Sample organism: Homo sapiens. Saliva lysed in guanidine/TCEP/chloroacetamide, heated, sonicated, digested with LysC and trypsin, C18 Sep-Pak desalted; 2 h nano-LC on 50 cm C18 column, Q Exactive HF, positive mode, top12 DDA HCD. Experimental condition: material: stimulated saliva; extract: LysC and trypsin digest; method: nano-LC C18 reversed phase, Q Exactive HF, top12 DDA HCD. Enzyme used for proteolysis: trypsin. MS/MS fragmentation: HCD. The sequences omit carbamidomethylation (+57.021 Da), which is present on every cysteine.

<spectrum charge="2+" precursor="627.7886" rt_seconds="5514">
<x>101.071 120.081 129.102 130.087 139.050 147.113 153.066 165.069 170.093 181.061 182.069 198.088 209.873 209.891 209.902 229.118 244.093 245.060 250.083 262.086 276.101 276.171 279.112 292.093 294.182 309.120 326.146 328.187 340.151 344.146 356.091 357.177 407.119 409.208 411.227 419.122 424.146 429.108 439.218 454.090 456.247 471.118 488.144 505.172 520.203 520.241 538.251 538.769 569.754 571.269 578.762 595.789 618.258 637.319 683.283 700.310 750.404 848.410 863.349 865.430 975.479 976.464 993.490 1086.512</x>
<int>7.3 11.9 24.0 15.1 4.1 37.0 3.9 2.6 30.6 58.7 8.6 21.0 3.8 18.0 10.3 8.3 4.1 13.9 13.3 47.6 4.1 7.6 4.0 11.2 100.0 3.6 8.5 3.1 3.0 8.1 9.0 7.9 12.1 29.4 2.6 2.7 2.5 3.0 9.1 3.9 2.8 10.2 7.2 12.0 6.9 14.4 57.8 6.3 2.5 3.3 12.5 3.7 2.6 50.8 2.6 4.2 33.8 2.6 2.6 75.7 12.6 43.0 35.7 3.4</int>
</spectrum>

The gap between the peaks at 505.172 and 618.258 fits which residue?
It works out to 113.086, which fits leucine or isoleucine (L/I) (residue mass 113.084).

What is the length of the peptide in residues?
The peptide is 10 residues long.

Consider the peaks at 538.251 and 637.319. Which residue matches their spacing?
The observed gap, 99.068, agrees with the residue mass of valine (V), 99.068.

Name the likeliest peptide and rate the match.
NM[Oxidation]QDLVEDFK
Conf.: high
Competing matches: none

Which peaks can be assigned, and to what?
147.113: y1
294.182: y2
409.208: y3
538.251: y4
637.319: y5
750.404: y6
865.430: y7
993.490: y8
262.086: b2
505.172: b4
618.258: b5
129.102: y1-18
130.087: y1-17
276.171: y2-18
520.241: y4-18
848.410: y7-17
975.479: y8-18
976.464: y8-17
198.088: b2-64
245.060: b2-17
326.146: b3-64
488.144: b4-17
595.789: prec-64^2
229.118: internal DL
244.093: internal QD
276.101: internal M[Oxidation]Q
328.187: internal DLV
344.146: internal VED
357.177: internal QDL
456.247: internal QDLV
101.071: Imm-Q
120.081: Imm-F

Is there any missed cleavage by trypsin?
There are none.

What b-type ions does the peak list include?
b2, b4 and b5.